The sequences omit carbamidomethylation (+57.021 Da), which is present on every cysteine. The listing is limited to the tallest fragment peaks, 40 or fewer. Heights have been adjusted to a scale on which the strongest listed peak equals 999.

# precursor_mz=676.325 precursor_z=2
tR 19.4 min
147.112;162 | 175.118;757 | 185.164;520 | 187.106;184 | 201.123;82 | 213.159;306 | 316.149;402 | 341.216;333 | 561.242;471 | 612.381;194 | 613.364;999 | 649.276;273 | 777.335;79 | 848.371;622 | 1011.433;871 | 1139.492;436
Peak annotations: y8 (1011.433); y1 (175.118); y7 (848.371); a2 (185.164); y9-H2O^2+ (561.242); y9 (1139.492); b3 (341.216); b2 (213.159); y5 (649.276); y6 (777.335)
Matches:
- LVQYAQEESER (0.99)
Formula: C57H90N16O22; Calculated monoisotopic mass: 1350.6416 Da; Backbone bonds with an ion: 6 of 10; Neutral mass: 1350.635 Da

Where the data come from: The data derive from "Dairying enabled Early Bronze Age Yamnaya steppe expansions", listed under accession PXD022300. Recorded for this sample: organism: Homo sapiens; material: dental calculus (ancient). The proteins underwent trypsin digestion. Measurements were performed with Q Exactive HF as the instrument.